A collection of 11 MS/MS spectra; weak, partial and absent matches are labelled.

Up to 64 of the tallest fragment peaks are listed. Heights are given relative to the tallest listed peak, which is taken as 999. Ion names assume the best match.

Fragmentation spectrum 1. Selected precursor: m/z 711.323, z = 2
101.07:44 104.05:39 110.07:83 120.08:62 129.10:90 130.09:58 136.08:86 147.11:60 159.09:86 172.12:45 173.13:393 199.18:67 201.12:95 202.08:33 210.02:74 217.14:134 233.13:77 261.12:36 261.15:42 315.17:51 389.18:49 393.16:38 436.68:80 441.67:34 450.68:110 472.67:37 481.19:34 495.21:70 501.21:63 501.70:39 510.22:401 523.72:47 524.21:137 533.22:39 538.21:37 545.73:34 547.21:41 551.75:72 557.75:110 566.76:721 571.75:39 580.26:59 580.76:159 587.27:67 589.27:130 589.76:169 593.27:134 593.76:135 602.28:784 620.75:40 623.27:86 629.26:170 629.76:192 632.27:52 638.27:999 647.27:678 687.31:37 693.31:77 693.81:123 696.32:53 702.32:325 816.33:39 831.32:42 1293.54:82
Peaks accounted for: none
Suggested sequence: not identified

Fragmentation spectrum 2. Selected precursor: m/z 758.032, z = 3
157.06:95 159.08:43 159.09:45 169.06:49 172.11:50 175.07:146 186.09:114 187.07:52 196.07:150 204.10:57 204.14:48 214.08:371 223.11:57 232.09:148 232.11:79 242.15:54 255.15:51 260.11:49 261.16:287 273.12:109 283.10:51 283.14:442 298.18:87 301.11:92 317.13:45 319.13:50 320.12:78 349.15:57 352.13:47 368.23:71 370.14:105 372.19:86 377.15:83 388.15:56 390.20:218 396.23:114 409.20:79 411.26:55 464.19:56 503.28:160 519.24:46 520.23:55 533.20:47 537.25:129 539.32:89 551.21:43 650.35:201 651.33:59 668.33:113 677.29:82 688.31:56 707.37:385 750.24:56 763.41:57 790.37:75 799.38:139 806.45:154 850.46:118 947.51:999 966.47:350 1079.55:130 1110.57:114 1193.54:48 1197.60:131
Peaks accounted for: a2 = 204.10, y2 = 204.14, b2-H2O = 214.08, b2 = 232.09, y3 = 261.16, int TGN = 273.12, int PGQ = 283.14, int C[Carbamidomethyl]VG = 317.13, y4-H2O = 372.19, b3-H2O = 377.15, y4 = 390.20, int PGQI = 396.23, int C[Carbamidomethyl]VGF = 464.19, y5 = 503.28, y6 = 650.35, b6 = 677.29, y7 = 707.37, b7 = 790.37, y8 = 806.45, y9 = 966.47, y10 = 1079.55, b11 = 1193.54
Suggested sequence: [Carbamidomethyl]-SSYPGQITGNMIC[Carbamidomethyl]VGFLEGGK 0.65; alternatively anything else 0.35

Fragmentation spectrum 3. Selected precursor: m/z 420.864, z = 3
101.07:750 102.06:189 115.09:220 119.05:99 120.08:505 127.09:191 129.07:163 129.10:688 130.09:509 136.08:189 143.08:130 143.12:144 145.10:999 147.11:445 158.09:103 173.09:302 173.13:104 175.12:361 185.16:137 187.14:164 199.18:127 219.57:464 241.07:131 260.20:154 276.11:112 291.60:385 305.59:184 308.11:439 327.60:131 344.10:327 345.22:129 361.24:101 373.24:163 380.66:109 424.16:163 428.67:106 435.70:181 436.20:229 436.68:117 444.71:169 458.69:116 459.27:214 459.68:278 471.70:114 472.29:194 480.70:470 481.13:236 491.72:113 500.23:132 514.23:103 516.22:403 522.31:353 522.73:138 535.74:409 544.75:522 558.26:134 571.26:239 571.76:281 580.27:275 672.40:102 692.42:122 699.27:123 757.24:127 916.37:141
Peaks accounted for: Imm-E = 102.06, Imm-F = 120.08, y1-H2O = 129.10, y1-NH3 = 130.09, a2 = 145.10, y1 = 147.11, b2 = 173.09, y2 = 260.20, y3 = 361.24, y7-H2O^2 = 435.70, y7-NH3^2 = 436.20, y7^2 = 444.71, y8-H2O^2 = 500.23, y9-H2O^2 = 535.74, y9^2 = 544.75, y10-H2O^2 = 571.26, y10-NH3^2 = 571.76, y10^2 = 580.27
Suggested sequence: TAAENEFVTLK, carrying a calcium ion in place of two protons (+37.947 Da) at an undetermined site 0.90

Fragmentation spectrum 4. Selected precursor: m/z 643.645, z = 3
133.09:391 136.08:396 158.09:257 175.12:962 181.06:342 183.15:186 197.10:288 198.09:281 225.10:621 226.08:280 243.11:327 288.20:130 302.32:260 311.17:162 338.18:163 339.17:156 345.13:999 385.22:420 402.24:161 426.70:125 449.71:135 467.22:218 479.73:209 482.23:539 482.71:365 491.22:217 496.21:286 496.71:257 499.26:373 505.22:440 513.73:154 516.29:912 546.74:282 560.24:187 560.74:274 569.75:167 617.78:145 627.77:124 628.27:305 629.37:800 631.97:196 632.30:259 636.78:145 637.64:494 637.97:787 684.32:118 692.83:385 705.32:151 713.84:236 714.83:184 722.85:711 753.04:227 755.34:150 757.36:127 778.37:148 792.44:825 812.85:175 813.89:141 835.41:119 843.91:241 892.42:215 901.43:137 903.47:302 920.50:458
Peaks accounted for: Imm-Y = 136.08, y1-NH3 = 158.09, y1 = 175.12, b2-H2O = 225.10, b2-NH3 = 226.08, b2 = 243.11, y2 = 288.20, b3-H2O = 338.18, b3-NH3 = 339.17, y3-NH3 = 385.22, y3 = 402.24, b4-H2O = 467.22, y4-NH3 = 499.26, y4 = 516.29, y9^2 = 617.78, y5 = 629.37, p-H2O^3 = 637.64, p-NH3^3 = 637.97, y11-H2O^2 = 713.84, y11^2 = 722.85, y12-H2O^2 = 778.37, y6 = 792.44, y13^2 = 843.91, y14-NH3^2 = 892.42, y7-NH3 = 903.47, y7 = 920.50
Suggested sequence: QNLEPLFEQYINNLR and a calcium ion in place of two protons (+37.947 Da), position not fixed by the fragments 0.90

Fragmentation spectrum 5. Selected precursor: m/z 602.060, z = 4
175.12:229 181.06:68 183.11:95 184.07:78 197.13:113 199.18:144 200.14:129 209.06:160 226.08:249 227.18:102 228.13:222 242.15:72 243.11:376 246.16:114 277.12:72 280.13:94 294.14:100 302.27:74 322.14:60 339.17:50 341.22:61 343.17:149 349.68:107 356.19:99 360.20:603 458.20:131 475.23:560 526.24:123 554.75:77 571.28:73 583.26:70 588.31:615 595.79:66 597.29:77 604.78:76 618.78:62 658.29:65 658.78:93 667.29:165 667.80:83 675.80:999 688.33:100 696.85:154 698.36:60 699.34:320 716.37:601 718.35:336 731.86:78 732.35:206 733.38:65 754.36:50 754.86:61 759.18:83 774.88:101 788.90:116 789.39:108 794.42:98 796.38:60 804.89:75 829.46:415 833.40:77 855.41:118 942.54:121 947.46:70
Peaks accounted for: y1 = 175.12, int IL-CO = 199.18, int LN-CO = 200.14, b2-NH3 = 226.08, int IL = 227.18, int LN = 228.13, int QI = 242.15, b2 = 243.11, y2 = 246.16, b3-NH3 = 339.17, int ILN = 341.22, y3-NH3 = 343.17, y6-H2O^2 = 349.68, b3 = 356.19, y3 = 360.20, y4-NH3 = 458.20, y4 = 475.23, y5-NH3 = 571.28, y5 = 588.31, y6-H2O = 698.36, y6-NH3 = 699.34, y6 = 716.37, y14-NH3^2 = 796.38, y14^2 = 804.89, y7 = 829.46, y15^2 = 855.41, y8 = 942.54
Suggested sequence: NQILNLTTDNANILLQIDNAR plus a potassium ion in place of a proton (+37.956 Da), site not determined 0.90

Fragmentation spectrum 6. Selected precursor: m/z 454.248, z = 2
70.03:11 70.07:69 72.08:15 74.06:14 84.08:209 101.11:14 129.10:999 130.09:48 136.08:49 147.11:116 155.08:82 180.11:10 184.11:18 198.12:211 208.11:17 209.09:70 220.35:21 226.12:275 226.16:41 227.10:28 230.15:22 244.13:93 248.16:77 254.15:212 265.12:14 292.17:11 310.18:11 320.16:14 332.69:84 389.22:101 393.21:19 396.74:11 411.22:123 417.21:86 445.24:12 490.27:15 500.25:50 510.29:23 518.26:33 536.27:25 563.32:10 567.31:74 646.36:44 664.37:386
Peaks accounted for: Imm-P = 70.07, Imm-V = 72.08, Imm-T = 74.06, Imm-K-NH3 = 84.08, Imm-K = 101.11, y1-H2O = 129.10, y1-NH3 = 130.09, Imm-Y = 136.08, y1 = 147.11, int PG = 155.08, b2-H2O = 226.12, int KP = 226.16, b2-NH3 = 227.10, y2-H2O = 230.15, b2 = 244.13, y2 = 248.16, int PGV = 254.15, int YT = 265.12, int GVY = 320.16, y6^2 = 332.69, y3-H2O = 393.21, y7^2 = 396.74, y3 = 411.22, int PGVY = 417.21, p-H2O^2 = 445.24, y4 = 510.29, int PGVYT = 518.26, y5 = 567.31, y6-H2O = 646.36, y6 = 664.37
Suggested sequence: N[Deamidated]KPGVYTK 0.98
PTMs: deamidation on N1
Molecular formula: C41H66N10O13
Calculated monoisotopic mass: 906.4811 Da
Bond coverage: 7 of 7

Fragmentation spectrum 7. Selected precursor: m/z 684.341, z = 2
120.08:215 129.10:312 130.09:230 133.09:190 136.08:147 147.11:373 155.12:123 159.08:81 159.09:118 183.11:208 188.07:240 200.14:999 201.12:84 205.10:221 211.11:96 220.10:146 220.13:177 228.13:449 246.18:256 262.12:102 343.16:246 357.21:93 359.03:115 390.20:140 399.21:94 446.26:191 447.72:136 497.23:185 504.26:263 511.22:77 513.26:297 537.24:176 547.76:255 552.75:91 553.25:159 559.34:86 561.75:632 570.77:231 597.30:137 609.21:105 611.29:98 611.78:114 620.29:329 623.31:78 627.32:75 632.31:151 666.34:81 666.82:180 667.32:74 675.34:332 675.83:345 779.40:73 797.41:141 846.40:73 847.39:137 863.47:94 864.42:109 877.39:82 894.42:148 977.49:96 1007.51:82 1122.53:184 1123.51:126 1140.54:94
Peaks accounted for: y1-H2O = 129.10, y1-NH3 = 130.09, y1 = 147.11, int SI-H2O = 183.11, a2 = 200.14, int SI = 201.12, b2-NH3 = 211.11, b2 = 228.13, y2 = 246.18, b3 = 343.16, y3-H2O = 357.21, y4 = 446.26, y8-H2O^2 = 447.72, y9-H2O^2 = 504.26, y9^2 = 513.26, y5 = 559.34, b5 = 609.21, y11^2 = 627.32, p-H2O^2 = 675.34, p-NH3^2 = 675.83, y8-H2O = 894.42, y9-H2O = 1007.51, y10-H2O = 1122.53, y10-NH3 = 1123.51, y10 = 1140.54
Suggested sequence: NLDLDSIIAEVK with a calcium ion in place of two protons (+37.947 Da); the site is not settled 0.90

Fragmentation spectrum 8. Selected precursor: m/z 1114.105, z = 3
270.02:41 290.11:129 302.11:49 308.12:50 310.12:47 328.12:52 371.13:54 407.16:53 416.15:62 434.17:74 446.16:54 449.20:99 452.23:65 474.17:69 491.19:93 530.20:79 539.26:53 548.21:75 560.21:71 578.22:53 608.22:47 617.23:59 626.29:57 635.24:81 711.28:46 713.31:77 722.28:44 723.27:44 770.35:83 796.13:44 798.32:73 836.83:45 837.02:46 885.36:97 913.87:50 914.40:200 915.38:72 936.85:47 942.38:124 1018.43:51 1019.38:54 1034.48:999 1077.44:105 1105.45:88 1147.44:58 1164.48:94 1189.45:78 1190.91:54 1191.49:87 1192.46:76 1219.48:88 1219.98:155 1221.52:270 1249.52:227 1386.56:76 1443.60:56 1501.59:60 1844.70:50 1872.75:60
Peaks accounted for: b3-H2O = 290.11, b3 = 308.12, b5-H2O = 434.17, y4 = 452.23, b6-H2O = 491.19, y5 = 539.26, b7-H2O = 548.21, y6 = 626.29, b8-H2O = 635.24, y7 = 713.31, y15^2 = 722.28, y8 = 770.35, y9 = 885.36, y10 = 942.38, y23^2 = 1018.43, y11 = 1105.45, y27^2 = 1147.44, y29^2 = 1219.48, y29^2 M+1 = 1219.98, y13 = 1249.52, y14 = 1386.56, y15 = 1443.60, y22 = 1872.75
Suggested sequence: GSYGSGGSSYGSGGGSYGSGGGGGGHGSYGS[Formyl]GSSSGGYR 0.35; alternatively anything else 0.65

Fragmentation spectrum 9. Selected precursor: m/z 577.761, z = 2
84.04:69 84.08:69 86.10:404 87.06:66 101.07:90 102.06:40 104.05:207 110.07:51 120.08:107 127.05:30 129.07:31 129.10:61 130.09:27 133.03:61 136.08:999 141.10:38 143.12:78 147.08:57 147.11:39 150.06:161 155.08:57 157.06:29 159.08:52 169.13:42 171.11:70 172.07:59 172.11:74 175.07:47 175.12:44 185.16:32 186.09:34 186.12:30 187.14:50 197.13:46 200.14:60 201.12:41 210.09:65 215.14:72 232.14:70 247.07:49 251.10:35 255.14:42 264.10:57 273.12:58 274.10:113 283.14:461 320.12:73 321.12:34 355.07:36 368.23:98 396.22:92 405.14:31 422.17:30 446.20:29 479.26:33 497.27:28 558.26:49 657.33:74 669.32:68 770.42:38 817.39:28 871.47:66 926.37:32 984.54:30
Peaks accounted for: Imm-Q-NH3 = 84.04, Imm-L/I = 86.10, Imm-N = 87.06, Imm-Q = 101.07, Imm-M = 104.05, Imm-Y = 136.08, a2 = 147.08, y1 = 150.06, int PG = 155.08, b2-H2O = 157.06, int TG = 159.08, int GN = 172.07, b2 = 175.07, int GQ = 186.09, int IT-CO = 187.14, int IT-H2O = 197.13, int IT = 215.14, y2-NH3 = 247.07, int SY = 251.10, y2 = 264.10, int TGN = 273.12, int PGQ = 283.14, b3-H2O = 320.12, y3 = 321.12, int PGQI = 396.22, y4-NH3 = 405.14, y4 = 422.17, int YPGQ = 446.20, int PGQIT = 497.27, y8 = 817.39
Suggested sequence: SSYPGQITGNM 0.90
PTMs: none
Molecular formula: C48H75N13O18S
Calculated monoisotopic mass: 1153.5074 Da
Bond coverage: 6 of 10

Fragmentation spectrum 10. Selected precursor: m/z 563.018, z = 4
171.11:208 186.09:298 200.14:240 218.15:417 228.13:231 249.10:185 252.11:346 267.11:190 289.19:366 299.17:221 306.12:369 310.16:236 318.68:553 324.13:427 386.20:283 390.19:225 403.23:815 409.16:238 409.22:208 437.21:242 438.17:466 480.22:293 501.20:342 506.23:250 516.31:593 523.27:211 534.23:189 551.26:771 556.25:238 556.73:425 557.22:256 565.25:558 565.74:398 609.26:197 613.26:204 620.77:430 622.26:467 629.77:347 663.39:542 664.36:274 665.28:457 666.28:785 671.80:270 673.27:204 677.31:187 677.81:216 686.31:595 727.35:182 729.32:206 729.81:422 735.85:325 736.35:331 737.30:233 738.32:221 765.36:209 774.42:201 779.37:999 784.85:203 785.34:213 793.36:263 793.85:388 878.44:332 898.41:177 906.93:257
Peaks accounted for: b2 = 171.11, int NA = 186.09, y2-H2O = 200.14, y2 = 218.15, int NI = 228.13, int EH-H2O = 249.10, int HN = 252.11, int EH = 267.11, y3 = 289.19, int INA = 299.17, int GEH-H2O = 306.12, int GEH = 324.13, y4-NH3 = 386.20, b7^2 = 390.19, y4 = 403.23, a4 = 409.22, b4 = 437.21, int GEHN = 438.17, int HNID = 480.22, y5 = 516.31, b5-NH3 = 534.23, b5 = 551.26, y11-H2O^2 = 620.77, y11^2 = 629.77, y6 = 663.39, b12^2 = 665.28, y12-H2O^2 = 677.31, y12-NH3^2 = 677.81, y12^2 = 686.31, b13^2 = 729.81, y13^2 = 735.85, y13^2 M+1 = 736.35, y7-NH3 = 774.42, b7 = 779.37, y14-NH3^2 = 784.85, y14^2 = 793.36, b8 = 878.44, y16-NH3^2 = 898.41, y16^2 = 906.93
Suggested sequence: LGEHNIDVLEGNEQFINAAK, carrying a calcium ion in place of two protons (+37.947 Da) at an undetermined site 0.90

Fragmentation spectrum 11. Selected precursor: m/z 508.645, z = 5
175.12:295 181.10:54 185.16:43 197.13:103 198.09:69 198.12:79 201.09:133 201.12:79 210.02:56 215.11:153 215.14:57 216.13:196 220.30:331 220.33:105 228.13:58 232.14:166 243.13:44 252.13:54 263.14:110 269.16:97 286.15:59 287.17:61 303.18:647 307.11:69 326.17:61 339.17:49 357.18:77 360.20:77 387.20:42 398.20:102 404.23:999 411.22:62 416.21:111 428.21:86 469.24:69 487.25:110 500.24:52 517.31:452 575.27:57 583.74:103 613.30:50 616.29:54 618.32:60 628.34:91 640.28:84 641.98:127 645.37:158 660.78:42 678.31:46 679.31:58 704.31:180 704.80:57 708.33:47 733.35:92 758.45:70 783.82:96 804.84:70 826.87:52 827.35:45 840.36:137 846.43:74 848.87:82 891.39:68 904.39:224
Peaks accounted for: y1 = 175.12, int IT-H2O = 197.13, b2-H2O = 198.12, int AE = 201.09, int SL = 201.12, y2-NH3 = 215.11, int IT = 215.14, b2 = 216.13, y2 = 232.14, int EL = 243.13, b3-H2O = 269.16, y3-NH3 = 286.15, b3 = 287.17, y3 = 303.18, y4-NH3 = 387.20, b4-H2O = 398.20, y4 = 404.23, b4 = 416.21, b5-H2O = 469.24, b5 = 487.25, y5 = 517.31, y14^3 = 575.27, b6 = 616.29, y6-NH3 = 628.34, y16^3 = 641.98, y6 = 645.37, y12-NH3^2 = 708.33, y7 = 758.45, b14^2 = 826.87, b15^2 = 891.39
Suggested sequence: SKAEAESLYQSKYEELQITAGR and a calcium ion in place of two protons (+37.947 Da), position not fixed by the fragments 0.90

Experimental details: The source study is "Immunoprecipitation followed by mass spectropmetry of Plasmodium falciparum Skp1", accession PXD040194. Derived from Plasmodium falciparum 3D7. Proteolysis was carried out with trypsin. Mass spectrometer Q Exactive HF, fragmentation HCD.